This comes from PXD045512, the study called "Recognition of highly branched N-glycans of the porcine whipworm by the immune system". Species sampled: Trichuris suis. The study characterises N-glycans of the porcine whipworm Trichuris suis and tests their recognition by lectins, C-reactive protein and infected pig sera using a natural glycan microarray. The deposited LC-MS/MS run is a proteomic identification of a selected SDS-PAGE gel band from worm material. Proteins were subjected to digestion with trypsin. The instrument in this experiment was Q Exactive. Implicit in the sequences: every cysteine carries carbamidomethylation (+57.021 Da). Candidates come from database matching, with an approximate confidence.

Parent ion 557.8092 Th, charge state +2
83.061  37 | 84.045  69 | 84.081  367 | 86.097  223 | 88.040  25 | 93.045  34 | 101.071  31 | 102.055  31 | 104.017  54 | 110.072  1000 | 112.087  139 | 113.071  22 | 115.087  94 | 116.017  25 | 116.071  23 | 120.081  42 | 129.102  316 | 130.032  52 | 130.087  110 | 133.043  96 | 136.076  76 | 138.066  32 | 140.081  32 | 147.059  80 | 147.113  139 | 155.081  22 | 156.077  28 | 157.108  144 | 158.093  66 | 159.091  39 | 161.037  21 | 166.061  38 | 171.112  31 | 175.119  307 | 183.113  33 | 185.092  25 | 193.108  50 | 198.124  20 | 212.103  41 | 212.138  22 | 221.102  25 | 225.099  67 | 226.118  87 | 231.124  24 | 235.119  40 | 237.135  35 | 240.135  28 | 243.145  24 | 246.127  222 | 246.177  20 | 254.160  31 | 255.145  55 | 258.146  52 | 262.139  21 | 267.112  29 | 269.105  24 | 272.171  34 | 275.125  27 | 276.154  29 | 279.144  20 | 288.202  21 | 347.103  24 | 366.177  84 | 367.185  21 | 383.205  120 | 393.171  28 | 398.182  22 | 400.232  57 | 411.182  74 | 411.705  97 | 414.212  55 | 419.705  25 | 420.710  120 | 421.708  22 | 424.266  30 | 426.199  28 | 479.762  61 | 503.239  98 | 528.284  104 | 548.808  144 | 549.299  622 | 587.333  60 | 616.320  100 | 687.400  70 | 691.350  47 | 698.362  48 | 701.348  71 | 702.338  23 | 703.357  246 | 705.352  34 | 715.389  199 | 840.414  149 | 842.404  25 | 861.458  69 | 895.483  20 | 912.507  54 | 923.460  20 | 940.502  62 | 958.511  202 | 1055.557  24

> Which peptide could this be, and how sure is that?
{"RPGLYQPQR": "secure"}

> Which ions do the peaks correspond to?
p-NH3^2+ at 549.30, y1 at 175.12, Imm-L/I at 86.10, y8 at 958.51, b6 at 715.39, y1-H2O at 157.11, p-H2O^2+ at 548.81, Imm-R-NH3 at 112.09, y3-NH3 at 383.21, y4 at 528.28, Imm-Y at 136.08, Imm-Q-NH3 at 84.05, y7 at 861.46, y1-NH3 at 158.09, b8 at 940.50, y8^2+ at 479.76, b5 at 587.33, y3 at 400.23, a8 at 912.51, b6-NH3 at 698.36, y5 at 691.35, b2-NH3 at 237.14, Imm-Q at 101.07, b2 at 254.16, b4 at 424.27, b8-NH3 at 923.46